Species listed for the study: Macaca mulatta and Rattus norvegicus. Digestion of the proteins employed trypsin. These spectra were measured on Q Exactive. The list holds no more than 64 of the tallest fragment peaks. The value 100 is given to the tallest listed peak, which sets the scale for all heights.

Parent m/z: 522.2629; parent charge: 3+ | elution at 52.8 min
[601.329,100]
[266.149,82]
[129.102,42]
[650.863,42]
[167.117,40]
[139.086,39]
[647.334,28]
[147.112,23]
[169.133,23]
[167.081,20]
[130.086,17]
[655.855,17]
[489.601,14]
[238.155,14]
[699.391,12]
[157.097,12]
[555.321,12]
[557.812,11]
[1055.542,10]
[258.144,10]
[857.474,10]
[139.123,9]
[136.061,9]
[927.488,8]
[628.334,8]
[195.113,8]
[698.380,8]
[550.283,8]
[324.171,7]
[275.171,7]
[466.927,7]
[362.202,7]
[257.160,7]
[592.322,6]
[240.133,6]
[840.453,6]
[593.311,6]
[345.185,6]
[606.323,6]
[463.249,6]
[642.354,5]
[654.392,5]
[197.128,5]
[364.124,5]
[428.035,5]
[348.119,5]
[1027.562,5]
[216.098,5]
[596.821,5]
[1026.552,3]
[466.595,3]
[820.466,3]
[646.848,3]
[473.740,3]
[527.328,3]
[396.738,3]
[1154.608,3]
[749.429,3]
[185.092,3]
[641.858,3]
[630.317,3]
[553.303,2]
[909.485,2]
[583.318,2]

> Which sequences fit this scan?
#1 S(ph)PVSTRPLPSTSQK (0.99)

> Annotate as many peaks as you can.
{"y1-H2O": 129.10, "y1-NH3": 130.09, "y1": 147.11, "internal PS-CO": 157.10, "b2-H3PO4": 167.08, "internal PV-CO": 169.13, "internal PS": 185.09, "internal PV": 197.13, "internal SQ": 216.10, "y2-H2O": 257.16, "y2-NH3": 258.14, "b3-H3PO4": 266.15, "y2": 275.17, "y6++": 324.17, "internal STR": 345.19, "y3": 362.20, "b3": 364.12, "y4": 463.25, "y13+++": 466.60, "prec-H3PO4+++": 489.60, "y5": 550.28, "b11-H3PO4++": 553.30, "y10++": 557.81, "y11-H2O++": 592.32, "b12-H3PO4++": 596.82, "y11++": 601.33, "y12-H2O++": 641.86, "y12-NH3++": 642.35, "y6": 647.33, "y12++": 650.86, "y13++": 699.39, "b8-H3PO4": 820.47, "y8": 857.47}